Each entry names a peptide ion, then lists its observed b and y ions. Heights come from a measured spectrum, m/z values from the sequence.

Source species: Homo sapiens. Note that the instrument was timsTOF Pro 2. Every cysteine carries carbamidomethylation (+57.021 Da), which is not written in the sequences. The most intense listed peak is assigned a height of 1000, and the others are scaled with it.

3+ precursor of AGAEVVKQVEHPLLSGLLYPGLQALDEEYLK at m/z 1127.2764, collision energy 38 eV
779.933 <1000> b15²⁺
1003.060 <723> b19²⁺
574.807 <584> b11²⁺
808.444 <518> b16²⁺
1136.639 <477> b22²⁺
1236.187 <420> b24²⁺
921.528 <385> b18²⁺
1108.552 <385> y9
329.146 <364> b4
1651.858 <364> y14
1375.710 <190> y12
1538.774 <46> y13

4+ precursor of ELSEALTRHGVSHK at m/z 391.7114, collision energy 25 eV
517.796 <1000> y9²⁺
553.315 <995> y10²⁺
617.836 <796> y11²⁺
461.254 <665> y8²⁺
371.204 <607> y3
527.294 <461> y5
1034.585 <435> y9
1193.627 <435> b11
664.353 <408> y6
820.454 <408> y7
921.501 <162> y8
1321.697 <47> y12

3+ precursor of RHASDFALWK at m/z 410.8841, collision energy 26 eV
542.770 <1000> b9²⁺
294.167 <832> b2
567.263 <817> b5
333.192 <774> y2
284.135 <679> b5²⁺
517.313 <664> y4
452.236 <643> b4
898.453 <584> b8
714.332 <525> b6
365.204 <489> b3
785.369 <204> b7
664.382 <146> y5

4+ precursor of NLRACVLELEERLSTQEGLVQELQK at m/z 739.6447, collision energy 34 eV
943.995 <1000> y16²⁺
478.753 <868> b8²⁺
842.446 <749> b14²⁺
388.255 <736> y3
1043.573 <736> y9
1050.031 <629> b18²⁺
1000.537 <617> y17²⁺
914.531 <611> y8
892.970 <593> b15²⁺
636.843 <587> y11²⁺
680.359 <581> y12²⁺
1106.573 <551> b19²⁺
615.303 <521> b5
714.372 <521> b6
744.425 <509> y6
956.498 <497> b8
1021.520 <497> b17²⁺
645.357 <491> y5
1065.058 <473> y18²⁺
742.388 <407> b12²⁺
857.509 <353> y7
956.999 <347> b16²⁺
1156.107 <132> b20²⁺

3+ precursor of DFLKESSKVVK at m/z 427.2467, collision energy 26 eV
509.319 <1000> y9²⁺
263.103 <408> b2
776.451 <354> y7
473.345 <339> y4
720.356 <339> b6
345.250 <336> y3
452.777 <319> y8²⁺
647.409 <273> y6
904.546 <261> y8
560.377 <239> y5
1034.552 <207> b9
517.779 <198> b9²⁺
935.483 <187> b8
582.853 <178> y10²⁺
633.324 <152> b5
504.282 <55> b4

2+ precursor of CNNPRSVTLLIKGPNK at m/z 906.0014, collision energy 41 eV
642.278 <1000> b5
1268.678 <940> b11
543.325 <917> y5
882.577 <917> y8
1396.773 <810> b12
656.409 <679> y6
1453.794 <440> b13
415.230 <393> y4
1042.510 <119> b9